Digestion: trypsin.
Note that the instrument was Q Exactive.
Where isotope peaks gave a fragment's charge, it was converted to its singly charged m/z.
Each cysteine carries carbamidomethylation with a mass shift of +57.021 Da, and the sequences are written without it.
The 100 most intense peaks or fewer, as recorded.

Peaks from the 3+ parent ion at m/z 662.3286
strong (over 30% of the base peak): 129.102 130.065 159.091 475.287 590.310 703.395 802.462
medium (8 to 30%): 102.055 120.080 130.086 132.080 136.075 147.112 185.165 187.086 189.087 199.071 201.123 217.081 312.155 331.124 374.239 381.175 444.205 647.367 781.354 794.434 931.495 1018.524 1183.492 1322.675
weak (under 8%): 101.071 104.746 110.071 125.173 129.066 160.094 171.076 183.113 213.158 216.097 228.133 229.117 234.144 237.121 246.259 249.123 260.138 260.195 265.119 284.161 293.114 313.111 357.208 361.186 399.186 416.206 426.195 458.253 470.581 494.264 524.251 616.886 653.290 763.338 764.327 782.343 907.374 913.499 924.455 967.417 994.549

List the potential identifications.
KMTYEQWSEVIDTNLK 0.99

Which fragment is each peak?
y1 = 147.112, y2 = 260.195, y3 = 374.239, y4 = 475.287, y5 = 590.310, y6 = 703.395, y7 = 802.462, y8 = 931.495, y9 = 1018.524, b2 = 260.138, b3 = 361.186, b4 = 524.251, b5 = 653.290, b6 = 781.354, b7 = 967.417, b9 = 1183.492, y1-H2O = 129.102, y1-NH3 = 130.086, y3-NH3 = 357.208, y4-NH3 = 458.253, y8-H2O = 913.499, b6-H2O = 763.338, b6-NH3 = 764.327, internal-VI-CO = 185.165, internal-SE-CO = 189.087, internal-SE-H2O = 199.071, internal-EV-CO = 201.123, internal-VI = 213.158, internal-TN = 216.097, internal-SE = 217.081, internal-NL = 228.133, internal-EV = 229.117, internal-YE = 293.114, internal-DTN-H2O = 313.111, internal-DTN = 331.124, internal-IDTN = 444.205, imm Q = 101.071, imm E = 102.055, imm Y = 136.075, imm W = 159.091, imm W 13C = 160.094